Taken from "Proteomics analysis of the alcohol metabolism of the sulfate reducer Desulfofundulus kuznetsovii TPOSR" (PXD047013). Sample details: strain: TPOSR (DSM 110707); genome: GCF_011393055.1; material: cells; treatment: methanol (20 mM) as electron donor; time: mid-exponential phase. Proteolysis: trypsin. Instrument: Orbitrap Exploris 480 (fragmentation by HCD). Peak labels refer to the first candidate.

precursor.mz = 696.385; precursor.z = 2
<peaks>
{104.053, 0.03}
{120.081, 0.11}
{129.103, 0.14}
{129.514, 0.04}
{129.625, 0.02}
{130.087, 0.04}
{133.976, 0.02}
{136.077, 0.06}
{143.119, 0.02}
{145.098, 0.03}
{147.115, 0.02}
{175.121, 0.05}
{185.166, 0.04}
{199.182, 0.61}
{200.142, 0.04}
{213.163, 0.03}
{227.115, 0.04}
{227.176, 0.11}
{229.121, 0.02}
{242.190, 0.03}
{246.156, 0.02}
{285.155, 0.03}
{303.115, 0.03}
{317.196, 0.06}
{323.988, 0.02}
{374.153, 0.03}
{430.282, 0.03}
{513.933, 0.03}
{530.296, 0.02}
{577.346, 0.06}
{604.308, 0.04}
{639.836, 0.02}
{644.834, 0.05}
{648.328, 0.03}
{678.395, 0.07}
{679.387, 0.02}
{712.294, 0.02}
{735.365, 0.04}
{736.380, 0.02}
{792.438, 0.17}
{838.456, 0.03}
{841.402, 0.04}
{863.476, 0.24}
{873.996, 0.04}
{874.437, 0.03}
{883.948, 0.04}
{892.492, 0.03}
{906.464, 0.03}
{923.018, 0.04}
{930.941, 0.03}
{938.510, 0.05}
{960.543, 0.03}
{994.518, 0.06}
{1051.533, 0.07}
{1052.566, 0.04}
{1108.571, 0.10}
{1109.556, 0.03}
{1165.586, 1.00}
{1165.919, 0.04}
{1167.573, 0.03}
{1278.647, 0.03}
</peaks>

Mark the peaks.
immonium M: 104.053
immonium F: 120.081
y1: 175.121
a2: 199.182
b2: 227.176
y2: 246.156
internal IGGG: 285.155
internal GGGM: 303.115
y3: 317.196
internal GMAN: 374.153
y4: 430.282
y5: 577.346
y13++: 639.836
y6: 678.395
y7: 792.438
y8: 863.476
y9: 994.518
y10: 1051.533
y11: 1108.571
y12: 1165.586
y13: 1278.647

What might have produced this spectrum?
{"LIGGGMANTFLAAR": "probable, 90%"}

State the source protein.
Phosphoglycerate kinase (pgk, A0A1M6C497, Desulfofundulus thermosubterraneus), residues 216 to 229.

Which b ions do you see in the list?
b2.

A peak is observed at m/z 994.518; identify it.
mz=994.518; ion=y9; description=the last 9 residues (MANTFLAAR), charge 1+

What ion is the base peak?
The m/z 1165.586 peak is y12, meaning the last 12 residues (GGGMANTFLAAR), charge 1+.